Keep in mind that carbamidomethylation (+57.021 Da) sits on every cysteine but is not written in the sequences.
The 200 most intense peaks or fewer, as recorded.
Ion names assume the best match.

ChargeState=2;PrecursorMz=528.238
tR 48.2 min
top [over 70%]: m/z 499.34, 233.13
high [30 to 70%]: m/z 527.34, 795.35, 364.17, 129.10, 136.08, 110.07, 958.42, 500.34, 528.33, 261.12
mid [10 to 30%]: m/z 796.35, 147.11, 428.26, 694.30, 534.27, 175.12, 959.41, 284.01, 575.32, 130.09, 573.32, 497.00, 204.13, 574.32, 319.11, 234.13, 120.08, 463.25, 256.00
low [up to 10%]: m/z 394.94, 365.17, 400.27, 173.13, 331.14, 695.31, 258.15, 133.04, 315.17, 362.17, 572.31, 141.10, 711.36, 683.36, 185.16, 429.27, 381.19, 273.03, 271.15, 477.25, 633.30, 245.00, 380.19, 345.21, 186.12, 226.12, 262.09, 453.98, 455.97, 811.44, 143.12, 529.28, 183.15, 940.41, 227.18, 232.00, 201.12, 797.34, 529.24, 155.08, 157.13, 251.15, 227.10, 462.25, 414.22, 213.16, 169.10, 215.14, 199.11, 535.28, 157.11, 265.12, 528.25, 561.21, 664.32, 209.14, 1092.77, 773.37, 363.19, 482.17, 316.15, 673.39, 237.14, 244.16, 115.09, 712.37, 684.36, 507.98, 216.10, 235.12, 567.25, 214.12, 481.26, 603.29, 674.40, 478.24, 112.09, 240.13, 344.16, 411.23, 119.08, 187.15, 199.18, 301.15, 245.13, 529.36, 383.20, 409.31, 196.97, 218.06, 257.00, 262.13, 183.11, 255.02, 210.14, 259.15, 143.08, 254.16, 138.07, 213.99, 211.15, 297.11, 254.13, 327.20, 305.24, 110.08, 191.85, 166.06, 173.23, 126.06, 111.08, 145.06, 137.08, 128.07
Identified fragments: 129.10 (y1-18), 130.09 (y1-17), 133.04 (immonium C(cam)), 136.08 (immonium Y), 137.08 (immonium Y iso1), 147.11 (y1), 186.12 (y2-18), 204.13 (y2), 218.06 (int(CG)), 233.13 (a2), 234.13 (a2 iso1), 261.12 (b2), 262.09 (int(TC)), 262.13 (b2 iso1), 265.12 (int(YT)), 319.11 (int(TCG)), 331.14 (int(CGI)), 344.16 (b3-18), 362.17 (b3), 364.17 (y3), 365.17 (y3 iso1), 477.25 (y4), 482.17 (int(YTCG)), 534.27 (y5), 535.28 (y5 iso1), 561.21 (b5-18), 694.30 (y6), 695.31 (y6 iso1), 795.35 (y7), 796.35 (y7 iso1), 940.41 (y8-18), 958.42 (y8), 959.41 (y8 iso1)
Best match: PYTCGICGK [0.99]
Modified residues: only the fixed ones; Calculated monoisotopic mass: 1054.4576 Da; Share of listed intensity explained: 46%; Backbone bonds with an ion: 8 of 8; From protein: Zinc finger protein 552 (ZNF552, Q9H707); Residues: 267-275; Protein's organism: Homo sapiens; Neutral mass: 1054.461 Da

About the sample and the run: Species sampled: Homo sapiens. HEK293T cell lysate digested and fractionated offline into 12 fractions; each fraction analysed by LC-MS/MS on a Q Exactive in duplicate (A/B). Sample conditions: strain: HEK293T; material: cells; method: Q Exactive, data-dependent MS/MS. Cleaved with trypsin. Note that fragmentation was by HCD.